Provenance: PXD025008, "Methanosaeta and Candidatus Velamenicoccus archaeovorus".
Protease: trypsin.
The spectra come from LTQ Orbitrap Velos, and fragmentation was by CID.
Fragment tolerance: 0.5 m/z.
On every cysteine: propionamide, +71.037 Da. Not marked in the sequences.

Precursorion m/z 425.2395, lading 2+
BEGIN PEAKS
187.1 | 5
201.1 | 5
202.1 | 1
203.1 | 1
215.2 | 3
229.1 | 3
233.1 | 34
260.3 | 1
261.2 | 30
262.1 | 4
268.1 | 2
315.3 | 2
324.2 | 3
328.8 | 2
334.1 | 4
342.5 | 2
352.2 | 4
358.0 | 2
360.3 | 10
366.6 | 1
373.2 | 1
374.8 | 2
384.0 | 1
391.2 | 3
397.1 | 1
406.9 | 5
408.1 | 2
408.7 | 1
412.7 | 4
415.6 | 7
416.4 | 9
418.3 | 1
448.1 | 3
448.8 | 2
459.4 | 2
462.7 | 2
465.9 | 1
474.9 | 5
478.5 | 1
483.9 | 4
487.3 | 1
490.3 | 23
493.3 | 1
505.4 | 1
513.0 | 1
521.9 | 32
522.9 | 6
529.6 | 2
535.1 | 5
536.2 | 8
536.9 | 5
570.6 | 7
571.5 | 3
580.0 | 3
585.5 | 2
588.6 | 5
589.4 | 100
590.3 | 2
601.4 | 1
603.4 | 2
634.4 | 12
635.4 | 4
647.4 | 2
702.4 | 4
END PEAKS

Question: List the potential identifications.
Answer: FLVVEDK
Confidence in the match: very high, 99%
Lower-ranked matches: none

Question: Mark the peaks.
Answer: 233.1 (a2); 261.2 (b2); 262.1 (y2); 360.3 (b3); 391.2 (y3); 416.4 (parent-H2O²⁺); 490.3 (y4); 589.4 (y5); 590.3 (y5 isotope); 702.4 (y6)

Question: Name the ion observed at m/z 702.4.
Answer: The m/z 702.4 peak is y6, meaning the last 6 residues (LVVEDK), charge 1+.

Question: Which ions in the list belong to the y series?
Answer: y2, y3, y4, y5 and y6.

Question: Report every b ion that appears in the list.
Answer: b2 and b3.

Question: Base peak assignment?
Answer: m/z 589.4 is labelled y5, which refers to the last 5 residues (VVEDK), charge 1+.